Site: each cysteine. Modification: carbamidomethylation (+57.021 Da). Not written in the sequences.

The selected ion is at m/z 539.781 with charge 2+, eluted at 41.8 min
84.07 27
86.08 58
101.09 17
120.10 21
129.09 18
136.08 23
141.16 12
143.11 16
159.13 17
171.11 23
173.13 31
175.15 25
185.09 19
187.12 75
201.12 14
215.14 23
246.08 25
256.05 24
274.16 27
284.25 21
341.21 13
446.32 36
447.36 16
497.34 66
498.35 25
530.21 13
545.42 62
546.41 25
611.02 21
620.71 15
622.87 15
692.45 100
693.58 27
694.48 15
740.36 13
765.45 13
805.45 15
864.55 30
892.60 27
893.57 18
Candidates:
#1 GESLFVAEAR	0.99
Molecular formula: C47H75N13O16 | Cleavages seen: 6 of 9 | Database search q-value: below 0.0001 | Protein match: Uncharacterized protein (TGME49_319510, A0A125YM63) | Measured neutral mass: 1077.547 Da
Fragment assignments: {"175.15": "y1", "446.32": "y4", "545.42": "y5", "692.45": "y6", "805.45": "y7", "892.60": "y8", "187.12": "b2", "274.16": "b3", "256.05": "b3-H2O", "159.13": "a2", "246.08": "a3 or y2", "86.08": "immonium L/I", "120.10": "immonium F", "546.41": "y5 M+1", "693.58": "y6 M+1", "893.57": "y8 M+1"}

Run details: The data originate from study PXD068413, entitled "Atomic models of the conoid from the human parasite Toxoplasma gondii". The sample derives from Toxoplasma gondii. Digestion: trypsin. Instrument used: Orbitrap Eclipse. Fragment masses are of low resolution, good to about 0.5 m/z.